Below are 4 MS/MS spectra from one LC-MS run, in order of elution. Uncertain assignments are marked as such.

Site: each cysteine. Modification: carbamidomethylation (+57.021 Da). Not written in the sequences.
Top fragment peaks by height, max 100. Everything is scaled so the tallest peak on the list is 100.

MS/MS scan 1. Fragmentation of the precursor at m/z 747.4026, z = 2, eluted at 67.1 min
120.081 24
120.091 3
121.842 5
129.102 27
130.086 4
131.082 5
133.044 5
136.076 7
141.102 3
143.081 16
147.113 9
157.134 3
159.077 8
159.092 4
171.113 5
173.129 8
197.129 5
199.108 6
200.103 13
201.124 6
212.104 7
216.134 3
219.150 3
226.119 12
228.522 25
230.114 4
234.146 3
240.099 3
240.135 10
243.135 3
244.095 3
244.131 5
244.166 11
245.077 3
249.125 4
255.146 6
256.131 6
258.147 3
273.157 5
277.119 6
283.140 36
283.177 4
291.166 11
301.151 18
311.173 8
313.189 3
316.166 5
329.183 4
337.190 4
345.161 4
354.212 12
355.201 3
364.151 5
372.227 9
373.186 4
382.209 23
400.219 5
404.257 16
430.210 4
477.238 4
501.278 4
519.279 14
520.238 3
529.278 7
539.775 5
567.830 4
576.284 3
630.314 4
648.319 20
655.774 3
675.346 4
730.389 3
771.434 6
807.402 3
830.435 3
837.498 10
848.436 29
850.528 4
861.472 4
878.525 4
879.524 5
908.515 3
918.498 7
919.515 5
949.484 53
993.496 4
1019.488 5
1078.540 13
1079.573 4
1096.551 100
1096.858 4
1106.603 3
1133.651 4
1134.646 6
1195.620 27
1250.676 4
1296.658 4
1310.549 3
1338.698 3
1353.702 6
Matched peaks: 861.472 [y7] | 918.498 [y8 +G] | 1250.676 [y11 +GKF] | 244.131 [b2 +DK] | 301.151 [b3 +G] | 373.186 [y3-H2O] | 226.119 [b2-H2O] | 283.140 [b3-H2O] | 216.134 [a2] | 273.157 [a3] | 120.081 [imm. F]
Plausible peptides:
1. DKGKFGFLLPESR 40%

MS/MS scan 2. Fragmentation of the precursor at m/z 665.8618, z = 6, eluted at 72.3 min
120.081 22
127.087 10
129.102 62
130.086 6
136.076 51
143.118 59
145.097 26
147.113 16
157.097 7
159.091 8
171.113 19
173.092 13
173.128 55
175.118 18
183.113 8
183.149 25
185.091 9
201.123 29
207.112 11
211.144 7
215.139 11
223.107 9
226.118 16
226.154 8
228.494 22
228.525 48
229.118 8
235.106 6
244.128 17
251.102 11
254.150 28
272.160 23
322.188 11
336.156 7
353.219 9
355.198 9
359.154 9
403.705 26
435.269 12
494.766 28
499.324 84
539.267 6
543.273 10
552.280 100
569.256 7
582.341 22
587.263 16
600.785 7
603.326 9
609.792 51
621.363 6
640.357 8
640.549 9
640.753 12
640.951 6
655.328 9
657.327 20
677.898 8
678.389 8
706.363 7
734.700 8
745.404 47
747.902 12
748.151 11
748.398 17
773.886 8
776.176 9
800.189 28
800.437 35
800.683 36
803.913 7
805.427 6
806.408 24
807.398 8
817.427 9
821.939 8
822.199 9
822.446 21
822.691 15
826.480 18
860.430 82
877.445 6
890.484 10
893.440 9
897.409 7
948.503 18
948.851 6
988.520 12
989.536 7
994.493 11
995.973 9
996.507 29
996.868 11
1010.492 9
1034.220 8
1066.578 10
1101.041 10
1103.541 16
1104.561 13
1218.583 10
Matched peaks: 147.113 [y1 +K] | 145.097 [y3++ +AA] | 499.324 [y9++] | 621.363 [y11++ +ED] | 677.898 [y12++ +L] | 826.480 [y15++ +PSL] | 1034.220 [y28+++] | 1066.578 [y29+++ +P] | 171.113 [b2 +GI] | 272.160 [b3 +T] | 129.102 [y1-H2O] | 130.086 [y1-NH3] | 201.123 [y2-NH3] | 988.520 [y18-NH3++] | 254.150 [b3-H2O] | 353.219 [b4-H2O] | 143.118 [a2] | 336.156 [int TAY] | 355.198 [int KPE] | 655.328 [int PSLLED] | 136.076 [imm. Y] | 159.091 [imm. W]
Plausible peptides:
1. GITVTAYSPLGSPDRPWAKPEDPSLLEDPKIKEIAAK 90%

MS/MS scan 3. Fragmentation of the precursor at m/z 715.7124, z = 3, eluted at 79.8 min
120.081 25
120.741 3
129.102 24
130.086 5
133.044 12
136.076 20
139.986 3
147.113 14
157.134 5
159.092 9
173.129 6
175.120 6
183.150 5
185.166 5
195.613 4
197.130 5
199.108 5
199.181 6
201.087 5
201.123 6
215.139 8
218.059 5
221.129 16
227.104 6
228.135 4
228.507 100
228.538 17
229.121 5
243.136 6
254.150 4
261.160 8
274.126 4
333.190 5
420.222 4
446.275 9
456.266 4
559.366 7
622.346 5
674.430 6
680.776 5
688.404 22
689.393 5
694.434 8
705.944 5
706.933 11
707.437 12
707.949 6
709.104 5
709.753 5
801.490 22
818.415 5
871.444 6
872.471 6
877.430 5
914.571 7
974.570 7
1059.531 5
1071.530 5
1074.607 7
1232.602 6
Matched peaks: 175.120 [y1 +R] | 333.190 [y3 +AS] | 446.275 [y4 +L] | 559.366 [y5 +I] | 688.404 [y6 +E] | 801.490 [y7 +I] | 914.571 [y8 +L] | 1074.607 [y9 +C] | 201.087 [b2 +EA] | 871.444 [b9] | 1071.530 [b11 +EA] | 133.044 [imm. C(cam)]
Plausible peptides:
1. EAIKGVGTDEACLIEILASR 99%

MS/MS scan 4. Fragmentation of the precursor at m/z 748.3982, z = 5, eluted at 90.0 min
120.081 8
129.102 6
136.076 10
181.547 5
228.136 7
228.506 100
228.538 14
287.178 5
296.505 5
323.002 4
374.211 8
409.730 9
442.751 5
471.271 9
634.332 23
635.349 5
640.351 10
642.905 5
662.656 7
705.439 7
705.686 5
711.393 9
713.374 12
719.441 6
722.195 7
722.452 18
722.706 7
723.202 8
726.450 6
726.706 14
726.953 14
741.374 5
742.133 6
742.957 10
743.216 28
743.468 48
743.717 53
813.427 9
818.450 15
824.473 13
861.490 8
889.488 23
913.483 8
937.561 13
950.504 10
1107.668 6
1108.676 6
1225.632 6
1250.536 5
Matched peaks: 640.351 [y5] | 711.393 [y6 +A] | 824.473 [y7 +L] | 937.561 [y8 +I] | 1107.668 [y10 +GI] | 950.504 [y27+++] | 471.271 [b5] | 634.332 [b6 +Y] | 374.211 [b7++ +I] | 818.450 [b8 +A] | 409.730 [b8++] | 889.488 [b9 +A] | 861.490 [a9] | 228.136 [int GVA] | 136.076 [imm. Y] | 1108.676 [y10 13C]
Plausible peptides:
1. RSGVAYIAAPSGSAADKVVIEACDELGIILAHTNLR 90%

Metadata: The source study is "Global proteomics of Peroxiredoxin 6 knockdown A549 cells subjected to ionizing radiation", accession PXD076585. In terms of species, the sample is from Homo sapiens. Recorded for this sample: strain: A549; material: cells. Cleavage enzyme: trypsin. The mass spectrometer used was Orbitrap Exploris 480, with HCD as the fragmentation method.